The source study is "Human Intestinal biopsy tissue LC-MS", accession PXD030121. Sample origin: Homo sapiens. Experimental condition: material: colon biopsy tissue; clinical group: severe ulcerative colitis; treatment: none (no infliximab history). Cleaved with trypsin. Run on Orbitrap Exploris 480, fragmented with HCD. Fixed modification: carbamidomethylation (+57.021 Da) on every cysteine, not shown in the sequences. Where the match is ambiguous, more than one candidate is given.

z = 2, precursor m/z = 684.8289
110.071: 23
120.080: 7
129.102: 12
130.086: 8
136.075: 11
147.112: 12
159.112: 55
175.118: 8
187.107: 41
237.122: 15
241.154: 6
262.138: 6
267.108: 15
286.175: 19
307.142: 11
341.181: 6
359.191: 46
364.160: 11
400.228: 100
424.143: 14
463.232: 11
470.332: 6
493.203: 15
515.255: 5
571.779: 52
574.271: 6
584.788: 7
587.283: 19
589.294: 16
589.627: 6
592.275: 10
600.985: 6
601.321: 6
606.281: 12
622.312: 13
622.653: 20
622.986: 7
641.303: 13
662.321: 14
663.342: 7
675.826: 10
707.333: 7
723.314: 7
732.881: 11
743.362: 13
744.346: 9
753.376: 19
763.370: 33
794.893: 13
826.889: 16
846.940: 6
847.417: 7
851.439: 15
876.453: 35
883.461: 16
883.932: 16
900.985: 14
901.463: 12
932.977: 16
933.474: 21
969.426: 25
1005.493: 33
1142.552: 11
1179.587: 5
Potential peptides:
  PEHELTFDPQR (99%)
PTMs: none | Calculated monoisotopic mass: 1367.6470 Da | Precursor error: -2.7 ppm | Intensity explained: 38% | Source protein: Hypoxia up-regulated protein 1 (HYOU1, Q9Y4L1) | Location: 121-131 | Organism: Homo sapiens
Fragment ions:
400.228 → y3
571.779 → y9++
876.453 → y7
763.370 → y6
1005.493 → y8
969.426 → b8
110.071 → imm H
493.203 → b4
662.321 → y5
606.281 → b5
364.160 → b3
1142.552 → y9
675.826 → precursor-H2O++
175.118 → y1
120.080 → imm F
707.333 → b6
515.255 → y4